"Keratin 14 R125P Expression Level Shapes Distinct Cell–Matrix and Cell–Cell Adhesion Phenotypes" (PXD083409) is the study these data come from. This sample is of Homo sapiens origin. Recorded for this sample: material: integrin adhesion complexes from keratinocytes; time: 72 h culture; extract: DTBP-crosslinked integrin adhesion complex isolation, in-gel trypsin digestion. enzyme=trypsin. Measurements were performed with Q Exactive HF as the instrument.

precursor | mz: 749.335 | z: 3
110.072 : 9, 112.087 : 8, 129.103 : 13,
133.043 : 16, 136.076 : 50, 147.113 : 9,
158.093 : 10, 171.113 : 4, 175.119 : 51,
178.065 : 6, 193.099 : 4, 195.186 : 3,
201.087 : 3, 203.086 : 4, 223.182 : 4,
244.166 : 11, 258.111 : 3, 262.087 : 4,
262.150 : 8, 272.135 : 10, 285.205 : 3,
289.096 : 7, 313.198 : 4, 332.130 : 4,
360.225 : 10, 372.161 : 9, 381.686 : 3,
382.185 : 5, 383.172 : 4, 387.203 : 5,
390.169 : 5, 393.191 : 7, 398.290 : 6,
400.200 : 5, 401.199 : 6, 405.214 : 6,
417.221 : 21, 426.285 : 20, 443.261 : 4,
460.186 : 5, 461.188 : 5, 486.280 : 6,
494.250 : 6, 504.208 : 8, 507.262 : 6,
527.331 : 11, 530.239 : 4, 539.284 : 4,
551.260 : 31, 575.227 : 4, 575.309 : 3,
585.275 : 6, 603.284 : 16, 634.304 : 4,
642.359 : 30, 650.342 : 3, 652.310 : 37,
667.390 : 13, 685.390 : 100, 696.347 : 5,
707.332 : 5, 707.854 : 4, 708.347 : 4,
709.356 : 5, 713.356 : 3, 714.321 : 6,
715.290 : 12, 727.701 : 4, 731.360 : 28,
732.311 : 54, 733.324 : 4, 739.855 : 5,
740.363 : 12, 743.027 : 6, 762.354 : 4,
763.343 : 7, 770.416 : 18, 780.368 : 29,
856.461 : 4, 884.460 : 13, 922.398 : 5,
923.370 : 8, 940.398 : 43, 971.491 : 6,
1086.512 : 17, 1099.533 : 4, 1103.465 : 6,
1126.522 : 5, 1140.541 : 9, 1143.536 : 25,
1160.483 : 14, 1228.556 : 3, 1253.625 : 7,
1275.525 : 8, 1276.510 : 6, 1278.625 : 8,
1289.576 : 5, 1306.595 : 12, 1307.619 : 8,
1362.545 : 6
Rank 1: RGVITDQNSDGYC(cam)QTGTMSR 0.99
PTMs: carbamidomethylation on C13
Share of listed intensity explained: 48%
Backbone bonds with an ion: 16 of 19
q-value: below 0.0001
Protein: Desmoplakin (DSP, P15924)
Location: 45-64
Protein's organism: Homo sapiens
Neutral mass: 2244.983 Da
What each peak is: immonium R-NH3 112.087 | immonium C(cam) 133.043 | immonium Y 136.076 | y1-NH3 158.093 | y1 175.119 | y2 262.150 | a3 285.205 | int. C(cam)Q 289.096 | b3 313.198 | y7-H2O²⁺ 381.686 | y3 393.191 | a4 398.290 | b4 426.285 | b5 527.331 | y5 551.260 | y6-H2O 634.304 | b6 642.359 | y6 652.310 | y7-H2O 762.354 | y7-NH3 763.343 | b7 770.416 | y7 780.368 | a8 856.461 | b8 884.460 | y8-NH3 923.370 | y8 940.398 | b9 971.491 | b10 1086.512 | y9 1103.465 | b11-NH3 1126.522 | b11 1143.536 | y10 1160.483 | b12-NH3 1289.576 | b12 1306.595 | y12 1362.545